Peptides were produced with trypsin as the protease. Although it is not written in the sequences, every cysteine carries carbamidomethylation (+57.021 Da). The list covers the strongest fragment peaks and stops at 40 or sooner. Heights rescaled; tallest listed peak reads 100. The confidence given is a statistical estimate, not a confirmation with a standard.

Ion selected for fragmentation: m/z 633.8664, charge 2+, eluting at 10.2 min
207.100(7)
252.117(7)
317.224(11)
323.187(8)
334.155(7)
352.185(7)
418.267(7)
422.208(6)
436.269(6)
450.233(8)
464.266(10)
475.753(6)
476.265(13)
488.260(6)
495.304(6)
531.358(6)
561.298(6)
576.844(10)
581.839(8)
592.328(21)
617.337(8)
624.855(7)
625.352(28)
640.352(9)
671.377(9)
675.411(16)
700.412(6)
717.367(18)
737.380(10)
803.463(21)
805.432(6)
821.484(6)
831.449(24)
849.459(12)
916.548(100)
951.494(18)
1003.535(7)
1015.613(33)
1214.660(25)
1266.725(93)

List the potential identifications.
NHVLQGSLTAVK (confidence 0.99)

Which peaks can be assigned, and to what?
y3	317.224
a3	323.187
b3-17	334.155
y4	418.267
a4	436.269
b4	464.266
b9^2	475.753
y5	531.358
y11^2	576.844
b5	592.328
precursor-18^2	624.855
precursor-17^2	625.352
y7	675.411
y8	803.463
b8-18	831.449
b8	849.459
y9	916.548
b10-18	1003.535
y10	1015.613
precursor	1266.725

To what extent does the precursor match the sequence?
Error +7.1 ppm vs. calculated m/z 633.8619.